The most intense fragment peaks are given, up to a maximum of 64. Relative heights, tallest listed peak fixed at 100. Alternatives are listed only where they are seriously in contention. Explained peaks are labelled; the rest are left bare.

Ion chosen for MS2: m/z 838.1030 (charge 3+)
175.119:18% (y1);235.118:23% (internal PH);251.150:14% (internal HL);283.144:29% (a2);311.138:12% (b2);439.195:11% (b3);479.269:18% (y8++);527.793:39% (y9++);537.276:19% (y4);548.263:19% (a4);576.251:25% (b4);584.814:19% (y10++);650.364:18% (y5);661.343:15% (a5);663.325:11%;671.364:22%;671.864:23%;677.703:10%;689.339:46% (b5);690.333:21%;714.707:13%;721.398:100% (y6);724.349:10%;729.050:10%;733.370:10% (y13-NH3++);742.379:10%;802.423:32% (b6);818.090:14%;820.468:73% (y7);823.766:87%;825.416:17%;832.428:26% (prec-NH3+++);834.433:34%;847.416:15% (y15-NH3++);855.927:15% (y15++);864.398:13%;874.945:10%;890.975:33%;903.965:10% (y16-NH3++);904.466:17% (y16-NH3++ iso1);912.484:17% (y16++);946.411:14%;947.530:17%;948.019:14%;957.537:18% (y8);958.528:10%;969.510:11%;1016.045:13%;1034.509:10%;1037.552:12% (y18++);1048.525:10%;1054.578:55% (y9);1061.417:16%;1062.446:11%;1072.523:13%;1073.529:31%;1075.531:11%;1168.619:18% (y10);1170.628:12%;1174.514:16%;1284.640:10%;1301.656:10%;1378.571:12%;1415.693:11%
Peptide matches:
1) YFQHLLGK[+43.0058]QADNPHVALYQAR: 0.90
2) [+43.0058]-YFQHLLGKQADNPHVALYQAR: 0.10
Precursor mass error: +4.0 ppm; Explained intensity: 56%; Cleavages seen: 13 of 20; Protein: Hypoxia up-regulated protein 1 (HYOU1, Q9Y4L1); Species: Homo sapiens; Observed mass: 2511.287 Da; Order not fixed by the main ion series: Y1-F2, G7-D11, Y18-A20

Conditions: The material is from Homo sapiens. Experimental condition: strain: LoVo. Proteolytic enzyme: trypsin. Tandem mass spectra were obtained by HCD.